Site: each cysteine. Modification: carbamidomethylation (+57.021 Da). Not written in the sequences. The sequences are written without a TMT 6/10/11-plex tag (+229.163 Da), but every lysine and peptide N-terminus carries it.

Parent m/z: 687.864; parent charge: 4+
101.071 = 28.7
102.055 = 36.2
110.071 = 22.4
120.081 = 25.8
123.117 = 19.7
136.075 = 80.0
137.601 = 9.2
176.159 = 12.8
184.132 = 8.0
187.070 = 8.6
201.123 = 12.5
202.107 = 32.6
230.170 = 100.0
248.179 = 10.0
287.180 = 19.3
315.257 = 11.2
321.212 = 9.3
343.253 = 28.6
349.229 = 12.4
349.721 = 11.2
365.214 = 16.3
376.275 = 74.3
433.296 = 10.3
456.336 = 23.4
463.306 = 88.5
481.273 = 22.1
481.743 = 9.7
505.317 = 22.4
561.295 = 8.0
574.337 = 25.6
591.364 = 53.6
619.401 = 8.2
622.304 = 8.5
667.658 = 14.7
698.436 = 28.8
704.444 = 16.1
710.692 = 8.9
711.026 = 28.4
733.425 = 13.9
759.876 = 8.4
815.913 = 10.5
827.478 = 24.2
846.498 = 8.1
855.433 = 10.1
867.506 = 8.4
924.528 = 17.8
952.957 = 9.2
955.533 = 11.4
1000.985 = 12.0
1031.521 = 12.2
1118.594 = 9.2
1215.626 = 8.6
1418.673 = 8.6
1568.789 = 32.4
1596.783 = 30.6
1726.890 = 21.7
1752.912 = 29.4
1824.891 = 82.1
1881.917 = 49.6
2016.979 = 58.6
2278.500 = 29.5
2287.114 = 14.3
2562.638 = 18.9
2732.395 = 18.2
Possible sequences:
  IINAGEQYLVNNIDGYLQSK with a potassium ion in place of a proton (+37.956 Da) (unlocalised) (confidence 0.90)
Protein match: 6-phosphofructo-2-kinase domain-containing protein (NEMVEDRAFT_v1g172607, A7SNT5) | Location: 250-269 | Neutral mass: 2747.427 Da
Peak identities: 101.071 is Imm-Q | 102.055 is Imm-E | 136.075 is Imm-Y | 187.070 is internal GE | 230.170 is whole tag | 287.180 is y3-H2O 2+ | 315.257 is a1 | 343.253 is b1 | 376.275 is y1 | 456.336 is b2 | 463.306 is y2 | 574.337 is y3-NH3 | 591.364 is y3 | 698.436 is b5 | 704.444 is y4 | 815.913 is y12 2+ | 827.478 is b6 | 867.506 is y5 | 924.528 is y6 | 952.957 is y14-NH3 2+ | 955.533 is b7 | 1118.594 is b8 | 1418.673 is y10 | 1824.891 is b14 | 1881.917 is b15

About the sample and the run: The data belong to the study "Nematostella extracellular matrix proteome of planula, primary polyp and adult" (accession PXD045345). Source organism: Nematostella vectensis. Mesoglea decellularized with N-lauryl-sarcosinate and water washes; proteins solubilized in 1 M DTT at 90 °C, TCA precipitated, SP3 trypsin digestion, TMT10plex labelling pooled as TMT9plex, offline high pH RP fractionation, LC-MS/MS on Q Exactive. The sample: material: decellularized mesoglea (extracellular matrix). Enzyme: trypsin. Instrument: Q Exactive.